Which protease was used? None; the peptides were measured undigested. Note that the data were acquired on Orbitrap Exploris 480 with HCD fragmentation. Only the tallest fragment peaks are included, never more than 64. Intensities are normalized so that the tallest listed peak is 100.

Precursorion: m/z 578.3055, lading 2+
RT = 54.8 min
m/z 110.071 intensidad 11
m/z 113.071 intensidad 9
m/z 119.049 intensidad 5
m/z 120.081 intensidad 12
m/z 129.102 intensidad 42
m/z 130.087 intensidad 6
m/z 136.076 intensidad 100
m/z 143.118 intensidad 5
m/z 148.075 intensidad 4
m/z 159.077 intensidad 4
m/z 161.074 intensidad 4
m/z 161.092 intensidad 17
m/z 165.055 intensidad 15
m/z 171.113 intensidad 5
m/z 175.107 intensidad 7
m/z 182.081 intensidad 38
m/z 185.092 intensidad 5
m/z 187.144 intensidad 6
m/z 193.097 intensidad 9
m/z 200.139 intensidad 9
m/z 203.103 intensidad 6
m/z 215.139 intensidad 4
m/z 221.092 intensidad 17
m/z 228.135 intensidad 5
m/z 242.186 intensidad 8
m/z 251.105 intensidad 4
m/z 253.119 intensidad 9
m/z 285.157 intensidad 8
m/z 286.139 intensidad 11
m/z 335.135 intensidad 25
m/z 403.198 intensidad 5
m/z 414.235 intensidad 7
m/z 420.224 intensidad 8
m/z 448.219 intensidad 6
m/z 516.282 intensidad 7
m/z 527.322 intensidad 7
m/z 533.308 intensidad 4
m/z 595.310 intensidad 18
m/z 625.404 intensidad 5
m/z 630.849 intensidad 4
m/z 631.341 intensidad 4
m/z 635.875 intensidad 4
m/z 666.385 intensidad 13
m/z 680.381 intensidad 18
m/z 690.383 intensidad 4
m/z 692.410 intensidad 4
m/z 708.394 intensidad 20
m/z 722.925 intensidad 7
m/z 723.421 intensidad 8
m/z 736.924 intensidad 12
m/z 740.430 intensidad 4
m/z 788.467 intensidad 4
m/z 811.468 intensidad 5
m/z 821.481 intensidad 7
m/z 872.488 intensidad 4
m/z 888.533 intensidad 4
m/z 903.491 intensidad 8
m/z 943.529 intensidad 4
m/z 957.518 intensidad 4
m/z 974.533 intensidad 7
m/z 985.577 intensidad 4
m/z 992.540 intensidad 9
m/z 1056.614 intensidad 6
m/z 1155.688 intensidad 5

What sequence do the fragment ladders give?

The precursor's neutral mass is 1154.596 Da, given m/z 578.3055 and charge 2+.

y ions: C-terminus first, starting mass water plus a proton (19.018):
y1 182.081: +163.063 = Y
y2 253.119: +71.038 = A
y? 595.310: +342.191 = a gap, perhaps R + W
y? 708.394: +113.084 = L/I
y? 821.481: +113.087 = L/I
y? 992.540: +171.059 = a gap, perhaps G + N
From the end of the y ladder to the whole peptide (MH+): 163.06 = Y

Start at 1.007 (a proton) and follow the b series from the N-terminus:
b2 221.092: +220.085 = a gap, perhaps G + Y
b3 335.135: +114.043 = N
b4 448.219: +113.084 = L/I
b? 788.467: +340.248 = a gap, not read here
b? 903.491: +115.024 = D
b? 974.533: +71.042 = A
Mass difference, last b ion to MH+ minus H2O: 163.06 = Y

The complement of y 992.540 lies 57.02 from b 221.092: G
The complement of y 595.310 lies 227.17 from b 788.467: a gap, perhaps K + V

Combined: YGNLL(227.17 Da)DAY. These steps give only the mass of each gap. Mass does not tell L from I, so L stands for either.

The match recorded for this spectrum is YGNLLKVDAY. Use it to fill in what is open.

Gap 227.17 -> KV (227.163)
Calculated mass 1154.597 Da; observed 1154.596 Da.

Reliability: very high, 99%
Peak assignments: 136.076 (immonium Y); 182.081 (y1); 335.135 (b3); 708.394 (y6); 595.310 (y5); 221.092 (b2); 286.139 (internal VDA); 992.540 (y9); 200.139 (internal NL-CO); 193.097 (a2); 253.119 (y2); 903.491 (b8); 242.186 (internal LK); 285.157 (internal GNL); 420.224 (a4); 414.235 (internal KVDA); 974.533 (b9); 821.481 (y7); 448.219 (b4); 228.135 (internal NL); 690.383 (y6-H2O); 788.467 (b7)